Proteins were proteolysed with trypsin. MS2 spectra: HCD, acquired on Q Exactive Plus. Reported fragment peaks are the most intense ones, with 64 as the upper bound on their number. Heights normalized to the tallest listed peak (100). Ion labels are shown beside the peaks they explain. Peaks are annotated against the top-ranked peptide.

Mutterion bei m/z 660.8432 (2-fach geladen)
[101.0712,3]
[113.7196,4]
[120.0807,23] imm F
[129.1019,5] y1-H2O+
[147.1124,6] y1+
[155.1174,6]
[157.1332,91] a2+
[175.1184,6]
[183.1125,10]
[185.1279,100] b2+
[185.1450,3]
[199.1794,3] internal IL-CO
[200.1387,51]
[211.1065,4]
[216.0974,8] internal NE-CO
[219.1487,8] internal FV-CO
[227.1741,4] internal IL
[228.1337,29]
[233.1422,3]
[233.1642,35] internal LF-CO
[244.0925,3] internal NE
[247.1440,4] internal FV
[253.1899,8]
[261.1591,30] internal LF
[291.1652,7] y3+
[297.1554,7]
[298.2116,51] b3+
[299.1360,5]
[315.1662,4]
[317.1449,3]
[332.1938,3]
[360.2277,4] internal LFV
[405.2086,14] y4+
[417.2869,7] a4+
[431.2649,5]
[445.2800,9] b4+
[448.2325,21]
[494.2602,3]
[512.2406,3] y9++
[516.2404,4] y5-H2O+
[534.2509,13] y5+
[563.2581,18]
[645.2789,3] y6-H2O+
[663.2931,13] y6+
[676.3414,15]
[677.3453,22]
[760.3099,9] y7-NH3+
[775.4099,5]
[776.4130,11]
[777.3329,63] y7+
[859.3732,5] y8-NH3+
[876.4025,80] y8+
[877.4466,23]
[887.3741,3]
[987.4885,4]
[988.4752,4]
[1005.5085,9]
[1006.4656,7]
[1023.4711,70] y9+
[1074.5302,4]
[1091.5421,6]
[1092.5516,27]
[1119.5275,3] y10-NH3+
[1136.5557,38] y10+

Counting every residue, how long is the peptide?
12 residues in total.

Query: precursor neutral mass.
It is 1319.672 Da, since (m/z − 1.00728) × 2 gives that value.

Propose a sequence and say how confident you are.
AILFVNEENGSK
Chance of being right: 0.99

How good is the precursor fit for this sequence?
The calculated value is m/z 660.8433, and the resulting error is -0.2 ppm.

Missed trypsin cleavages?
The peptide contains none.

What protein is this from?
Carboxypeptidase Q (AXG93_436s1130, A0A176VCN6), residues 470 to 481 (not unique: other genes encoding it, 1).

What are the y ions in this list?
y1, y3, y4, y5, y6, y7, y8, y9 and y10.